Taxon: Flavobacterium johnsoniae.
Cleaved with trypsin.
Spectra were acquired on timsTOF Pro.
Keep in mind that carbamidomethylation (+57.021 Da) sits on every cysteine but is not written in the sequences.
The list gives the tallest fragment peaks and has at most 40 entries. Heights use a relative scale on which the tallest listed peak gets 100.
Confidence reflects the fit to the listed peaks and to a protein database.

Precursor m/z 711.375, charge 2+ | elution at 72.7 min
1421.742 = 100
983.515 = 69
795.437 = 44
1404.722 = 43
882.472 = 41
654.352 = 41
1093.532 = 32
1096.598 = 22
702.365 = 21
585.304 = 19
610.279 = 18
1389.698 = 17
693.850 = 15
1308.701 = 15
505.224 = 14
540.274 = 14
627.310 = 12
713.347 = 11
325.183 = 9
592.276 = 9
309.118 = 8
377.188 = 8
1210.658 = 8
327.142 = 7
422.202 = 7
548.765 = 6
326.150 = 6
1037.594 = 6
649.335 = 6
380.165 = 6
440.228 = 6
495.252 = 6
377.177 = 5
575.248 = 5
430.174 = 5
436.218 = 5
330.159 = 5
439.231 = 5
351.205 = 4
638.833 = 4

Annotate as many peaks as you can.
[(351.205, "y3"), (585.304, "y5"), (795.437, "y7"), (882.472, "y8"), (983.515, "y9"), (1096.598, "y10"), (1210.658, "y11"), (654.352, "y12^2"), (326.150, "b3"), (439.231, "b4"), (540.274, "b5"), (627.310, "b6"), (309.118, "b3-17"), (422.202, "b4-17"), (610.279, "b6-17"), (702.365, "p-18^2"), (1421.742, "p"), (649.335, "int(PLSFGF)")]

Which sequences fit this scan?
NPNLTSPLSFGFK 99%

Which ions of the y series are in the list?
y3, y5, y7, y8, y9, y10, y11 and y12.

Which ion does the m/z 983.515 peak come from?
The peak at m/z 983.515 is the ion y9, which here means the last 9 residues (TSPLSFGFK), charge 1+.